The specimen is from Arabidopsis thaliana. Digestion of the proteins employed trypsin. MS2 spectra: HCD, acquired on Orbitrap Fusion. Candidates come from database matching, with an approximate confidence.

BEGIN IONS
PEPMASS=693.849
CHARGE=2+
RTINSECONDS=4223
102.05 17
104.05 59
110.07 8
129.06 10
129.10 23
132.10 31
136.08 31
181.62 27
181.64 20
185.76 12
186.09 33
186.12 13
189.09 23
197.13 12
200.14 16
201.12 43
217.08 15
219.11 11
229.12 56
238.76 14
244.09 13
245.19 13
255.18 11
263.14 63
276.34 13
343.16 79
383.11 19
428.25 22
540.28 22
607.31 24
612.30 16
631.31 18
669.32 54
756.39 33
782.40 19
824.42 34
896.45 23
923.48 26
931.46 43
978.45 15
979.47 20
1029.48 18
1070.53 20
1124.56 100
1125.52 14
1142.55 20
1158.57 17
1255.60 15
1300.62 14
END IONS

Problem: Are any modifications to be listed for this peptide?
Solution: No modification to report.

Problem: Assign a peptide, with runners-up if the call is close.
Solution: VENIGKDPAAEML (very strong, 99%)

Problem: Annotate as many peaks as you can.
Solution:
1124.56	b11
343.16	b3
263.14	y2
104.05	imm(M)
229.12	b2
201.12	a2
931.46	y9
756.39	b7
132.10	y1
631.31	y6
102.05	imm(E)
1255.60	b12
244.09	int. EN
186.12	int. GK

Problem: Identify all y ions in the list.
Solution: y1, y2, y6 and y9.

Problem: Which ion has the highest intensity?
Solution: Peak m/z 1124.56 -> b11: the first 11 residues (VENIGKDPAAE), charge 1+.